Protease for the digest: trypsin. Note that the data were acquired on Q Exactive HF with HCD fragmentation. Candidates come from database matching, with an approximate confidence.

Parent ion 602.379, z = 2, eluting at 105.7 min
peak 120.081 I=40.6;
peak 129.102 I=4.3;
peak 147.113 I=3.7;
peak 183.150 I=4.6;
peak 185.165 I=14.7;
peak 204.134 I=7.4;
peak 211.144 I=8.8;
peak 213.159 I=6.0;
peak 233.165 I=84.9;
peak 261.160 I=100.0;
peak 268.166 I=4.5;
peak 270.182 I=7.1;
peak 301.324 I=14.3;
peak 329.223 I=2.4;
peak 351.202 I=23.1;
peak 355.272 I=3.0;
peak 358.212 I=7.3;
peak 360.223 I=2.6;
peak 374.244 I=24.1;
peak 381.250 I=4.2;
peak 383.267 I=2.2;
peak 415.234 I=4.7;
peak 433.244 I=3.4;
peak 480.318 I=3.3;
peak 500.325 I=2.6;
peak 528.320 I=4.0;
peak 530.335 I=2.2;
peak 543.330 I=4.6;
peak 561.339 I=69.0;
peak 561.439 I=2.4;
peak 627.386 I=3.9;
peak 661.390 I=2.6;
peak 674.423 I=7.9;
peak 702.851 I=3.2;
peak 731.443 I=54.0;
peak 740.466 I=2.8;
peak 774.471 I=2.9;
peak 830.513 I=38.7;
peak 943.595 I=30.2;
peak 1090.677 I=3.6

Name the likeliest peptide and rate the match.
LFLVGLPLFGK
Conf.: 99%

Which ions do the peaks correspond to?
147.113 is y1; 204.134 is y2; 351.202 is y3; 561.339 is y5; 674.423 is y6; 731.443 is y7; 830.513 is y8; 943.595 is y9; 261.160 is b2; 374.244 is b3; 530.335 is b5; 740.466 is b7; 129.102 is y1-H2O; 233.165 is a2; 183.150 is LP-CO internal; 185.165 is LV-CO internal; 211.144 is LP internal; 213.159 is LV internal; 268.166 is GLP internal; 270.182 is LVG internal; 358.212 is PLF internal; 381.250 is GLPL internal; 383.267 is LVGL internal; 415.234 is PLFG internal; 120.081 is Imm-F

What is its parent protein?
Mast/stem cell growth factor receptor Kit (Kit, P05532), residues 118 to 128.

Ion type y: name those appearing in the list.
y1, y2, y3, y5, y6, y7, y8 and y9.

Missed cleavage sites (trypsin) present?
Missed cleavages: none.

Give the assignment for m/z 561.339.
The peak at m/z 561.339 is y5: the last 5 residues (PLFGK), charge 1+.